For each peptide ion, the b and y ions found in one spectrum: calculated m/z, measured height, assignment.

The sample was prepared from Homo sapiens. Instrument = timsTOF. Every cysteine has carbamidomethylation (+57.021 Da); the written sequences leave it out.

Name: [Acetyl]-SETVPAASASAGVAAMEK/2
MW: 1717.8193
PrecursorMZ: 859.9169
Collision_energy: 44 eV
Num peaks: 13
360.1401 672 b3
407.1959 982 y3
459.2086 802 b4
478.2330 737 y4
549.2701 532 y5
698.3356 999 b7
705.3600 319 y7
776.3971 770 y8
863.4291 704 y9
1021.4983 524 y11
1092.5354 549 y12
1260.6252 868 y14
1359.6937 467 y15

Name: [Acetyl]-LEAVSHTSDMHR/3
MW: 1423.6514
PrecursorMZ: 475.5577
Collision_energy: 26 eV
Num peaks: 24
222.1128 224 y3++
285.1445 166 b2
312.1779 508 y2
340.1741 51 b6++
356.1816 204 b3
373.6661 162 y6++
390.6980 175 b7++
442.1956 356 y7++
443.2184 305 y3
455.2500 84 b4
485.7116 461 y8++
535.2458 207 y9++
542.2820 48 b5
558.2453 82 y4
570.7643 999 y10++
635.2856 518 y11++
645.2773 401 y5
679.3409 123 b6
746.3250 449 y6
780.3887 102 b7
883.3839 195 y7
970.4160 246 y8
1069.4844 62 y9
1113.4882 94 b10

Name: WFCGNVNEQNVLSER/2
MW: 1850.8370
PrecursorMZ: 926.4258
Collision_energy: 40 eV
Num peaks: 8
391.1936 999 y3
494.1856 322 b3
504.2776 314 y4
665.2501 403 b5
717.3890 491 y6
764.3185 693 b6
1088.5331 467 y9
1358.6659 338 y12

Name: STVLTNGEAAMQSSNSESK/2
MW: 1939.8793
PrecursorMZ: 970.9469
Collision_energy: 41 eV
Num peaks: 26
234.1448 344 y2
288.1554 410 b3
363.1874 191 y3
401.2395 366 b4
450.2195 493 y4
502.2871 999 b5
564.2624 302 y5
651.2944 270 y6
673.3515 401 b7
738.3264 312 y7
802.3941 124 b8
866.3850 480 y8
873.4312 200 b9
944.4683 111 b10
997.4255 420 y9
1068.4626 220 y10
1075.5088 185 b11
1139.4998 410 y11
1203.5674 200 b12
1268.5424 150 y12
1290.5995 140 b13
1325.5638 156 y13
1439.6067 169 y14
1491.6744 305 b15
1540.6544 270 y15
1653.7384 111 y16